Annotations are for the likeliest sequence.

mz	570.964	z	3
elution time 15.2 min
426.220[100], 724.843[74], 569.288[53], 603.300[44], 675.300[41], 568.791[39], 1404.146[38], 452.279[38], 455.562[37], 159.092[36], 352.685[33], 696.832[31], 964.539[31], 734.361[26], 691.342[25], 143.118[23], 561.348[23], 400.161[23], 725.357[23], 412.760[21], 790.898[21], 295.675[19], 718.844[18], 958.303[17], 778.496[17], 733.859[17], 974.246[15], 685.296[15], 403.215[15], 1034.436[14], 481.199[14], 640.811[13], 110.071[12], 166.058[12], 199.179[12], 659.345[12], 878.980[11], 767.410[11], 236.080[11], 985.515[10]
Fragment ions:
m/z 452.28: b1 +(+304.21)-F
m/z 352.69: b3 2+ +HD
m/z 426.22: b4 2+ +F
m/z 964.54: b5 +L
m/z 568.79: b7 2+ +GD
m/z 733.86: b10 2+ +SWG
m/z 603.30: b8-H2O 2+
m/z 724.84: b10-H2O 2+
m/z 561.35: a2
m/z 400.16: internal HDF
m/z 110.07: Imm-H
m/z 159.09: Imm-W
m/z 569.29: b7 2+ iso1
m/z 734.36: b10 2+ iso1
Proposed sequence: (+304.21)-FHDFLGDSWGIL (high)
Formula: C76[13C]7H116N16[15N]2O21
Calculated mass: 1709.8738 Da
Matched intensity: 53%
Cleavages seen: 6 of 11
Source protein: Peroxiredoxin-6 (PRDX6, P30041)
Protein positions: 25-36
Species: Homo sapiens

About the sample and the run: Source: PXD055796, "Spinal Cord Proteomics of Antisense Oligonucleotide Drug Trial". The analysed material came from Homo sapiens. The sample: run type: fraction series; material: spinal cord tissue; extract: high-pH reversed-phase peptide fraction; fraction: 05. The protease used was trypsin. Precursors were fragmented using HCD; instrument: Orbitrap Astral.